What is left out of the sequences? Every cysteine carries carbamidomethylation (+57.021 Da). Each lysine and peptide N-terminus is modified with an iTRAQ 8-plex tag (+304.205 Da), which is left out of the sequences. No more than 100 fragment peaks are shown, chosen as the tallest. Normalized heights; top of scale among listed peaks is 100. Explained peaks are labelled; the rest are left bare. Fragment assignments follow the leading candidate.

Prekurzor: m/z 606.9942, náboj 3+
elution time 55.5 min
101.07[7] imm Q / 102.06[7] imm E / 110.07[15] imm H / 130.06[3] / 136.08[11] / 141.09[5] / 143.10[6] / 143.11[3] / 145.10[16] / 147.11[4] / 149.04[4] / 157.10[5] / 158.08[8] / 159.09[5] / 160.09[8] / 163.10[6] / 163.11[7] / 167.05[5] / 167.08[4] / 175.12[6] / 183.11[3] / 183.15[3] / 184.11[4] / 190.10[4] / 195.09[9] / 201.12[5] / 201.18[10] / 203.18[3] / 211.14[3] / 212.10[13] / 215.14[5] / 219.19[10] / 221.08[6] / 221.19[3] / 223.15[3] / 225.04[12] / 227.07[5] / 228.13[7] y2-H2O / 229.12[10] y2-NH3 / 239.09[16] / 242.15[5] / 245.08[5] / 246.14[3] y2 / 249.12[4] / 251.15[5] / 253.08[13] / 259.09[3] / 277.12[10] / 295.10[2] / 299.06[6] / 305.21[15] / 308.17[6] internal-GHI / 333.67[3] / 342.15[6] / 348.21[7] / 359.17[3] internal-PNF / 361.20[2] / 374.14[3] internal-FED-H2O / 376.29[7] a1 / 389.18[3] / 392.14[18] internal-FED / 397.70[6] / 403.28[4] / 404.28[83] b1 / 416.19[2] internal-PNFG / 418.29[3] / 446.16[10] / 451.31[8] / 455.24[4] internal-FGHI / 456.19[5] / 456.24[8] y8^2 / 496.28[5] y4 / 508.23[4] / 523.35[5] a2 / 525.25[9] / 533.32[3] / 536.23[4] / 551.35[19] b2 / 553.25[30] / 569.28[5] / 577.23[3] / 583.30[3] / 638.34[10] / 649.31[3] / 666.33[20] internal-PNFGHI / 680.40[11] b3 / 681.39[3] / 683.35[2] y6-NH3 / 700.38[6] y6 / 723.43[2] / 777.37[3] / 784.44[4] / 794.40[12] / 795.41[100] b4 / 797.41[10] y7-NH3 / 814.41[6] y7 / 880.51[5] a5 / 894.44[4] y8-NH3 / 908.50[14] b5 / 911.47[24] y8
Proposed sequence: VFEDLPNFGHIQV
Probability correct: 99%
Competing matches: none close
PTMs: only the fixed ones; Monoisotopic mass: 1817.9619 Da; Precursor error: -0.6 ppm; Backbone bonds with an ion: 9 of 12; Neutral mass: 1817.961 Da; Termini: one end was not made by the enzyme

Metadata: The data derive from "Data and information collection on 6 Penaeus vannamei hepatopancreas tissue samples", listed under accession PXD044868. The sample originates from Penaeus vannamei. Recorded for this sample: material: hepatopancreas; treatment: white spot syndrome virus infection; time: 12 h post infection. The protein sample was treated with trypsin for digestion. MS instrument: Q Exactive HF.